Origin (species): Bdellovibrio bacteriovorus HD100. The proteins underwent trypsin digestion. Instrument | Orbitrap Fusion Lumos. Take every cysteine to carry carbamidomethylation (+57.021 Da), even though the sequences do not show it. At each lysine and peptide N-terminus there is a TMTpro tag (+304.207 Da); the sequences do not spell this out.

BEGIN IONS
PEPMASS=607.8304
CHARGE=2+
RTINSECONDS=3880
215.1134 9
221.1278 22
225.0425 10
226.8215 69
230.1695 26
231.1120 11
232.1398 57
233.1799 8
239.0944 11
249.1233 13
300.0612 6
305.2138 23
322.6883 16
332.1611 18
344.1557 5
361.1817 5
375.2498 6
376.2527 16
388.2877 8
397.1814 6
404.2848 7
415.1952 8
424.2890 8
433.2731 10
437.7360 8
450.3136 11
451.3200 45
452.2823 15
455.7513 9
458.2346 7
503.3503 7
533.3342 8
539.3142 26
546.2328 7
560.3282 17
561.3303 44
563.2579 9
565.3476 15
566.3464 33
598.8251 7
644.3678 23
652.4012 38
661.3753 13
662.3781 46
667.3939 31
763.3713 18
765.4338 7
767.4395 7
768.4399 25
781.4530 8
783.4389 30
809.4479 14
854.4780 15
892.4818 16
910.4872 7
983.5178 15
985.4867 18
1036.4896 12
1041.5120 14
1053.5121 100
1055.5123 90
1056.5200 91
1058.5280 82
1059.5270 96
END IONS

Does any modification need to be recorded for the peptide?
Negative.

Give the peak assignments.
y(2) +GR at 232.1398; y(3) +E at 361.1817; y(5) +MA at 563.2579; y(7) +SI at 763.3713; b(1) +F at 452.2823; b(2) +S at 539.3142; b(3) +I at 652.4012; b(4) +M at 783.4389; b(5) +A at 854.4780; b(6) +E at 983.5178; y(2)-17 at 215.1134; y(3)-17 at 344.1557; y(4)-17 at 415.1952; y(5)-17 at 546.2328; b(4)-18 at 765.4338; a(1) at 424.2890; precursor-18^2 at 598.8251; tag ion at 305.2138

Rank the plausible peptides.
FSIMAEGR
Confidence in the match: secure

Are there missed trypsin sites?
Zero missed sites.

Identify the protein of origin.
Outer membrane protein beta-barrel domain-containing protein (Bd0387, Q6MQS3), residues 169 to 176.